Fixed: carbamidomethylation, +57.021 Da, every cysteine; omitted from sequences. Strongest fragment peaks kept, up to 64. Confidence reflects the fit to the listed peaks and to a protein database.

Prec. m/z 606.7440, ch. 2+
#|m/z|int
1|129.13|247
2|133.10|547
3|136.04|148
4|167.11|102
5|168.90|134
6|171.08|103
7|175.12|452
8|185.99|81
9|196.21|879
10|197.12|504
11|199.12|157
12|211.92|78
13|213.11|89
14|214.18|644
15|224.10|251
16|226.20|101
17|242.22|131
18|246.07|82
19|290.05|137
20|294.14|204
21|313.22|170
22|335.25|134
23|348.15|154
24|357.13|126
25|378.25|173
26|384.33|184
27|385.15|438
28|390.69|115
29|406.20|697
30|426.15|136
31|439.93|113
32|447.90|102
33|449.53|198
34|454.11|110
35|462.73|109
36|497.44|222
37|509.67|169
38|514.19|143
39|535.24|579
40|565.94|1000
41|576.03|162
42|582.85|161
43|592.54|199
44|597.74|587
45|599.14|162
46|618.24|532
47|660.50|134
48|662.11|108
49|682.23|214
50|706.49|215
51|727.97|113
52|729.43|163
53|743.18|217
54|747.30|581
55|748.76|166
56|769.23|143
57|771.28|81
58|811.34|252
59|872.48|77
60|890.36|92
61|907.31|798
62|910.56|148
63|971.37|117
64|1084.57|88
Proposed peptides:
1. QLCEM(+15.99)EACR | 99%
Modified residues: oxidation on M5
Elemental formula: C45H77N15O18S3
Error: +0.1 ppm
Bond coverage: 8 of 8
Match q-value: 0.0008
Neutral mass: 1211.473 Da
Peak assignments: 175.12 y1, 335.25 y2, 406.20 y3, 535.24 y4, 682.23 y5, 811.34 y6, 971.37 y7, 1084.57 y8, 242.22 b2, 224.10 b2-H2O, 385.15 b3-NH3, 514.19 b4-NH3, 214.18 a2, 597.74 precursor-H2O++

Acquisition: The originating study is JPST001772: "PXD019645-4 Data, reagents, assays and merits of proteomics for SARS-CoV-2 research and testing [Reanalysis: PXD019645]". Spectral libraries for DIA and PRM assays of viral proteins were also generated. Peptides were generated by digestion with trypsin. Analysis was carried out on Orbitrap Fusion Lumos. The fragment scans are low resolution (about ±0.5 m/z).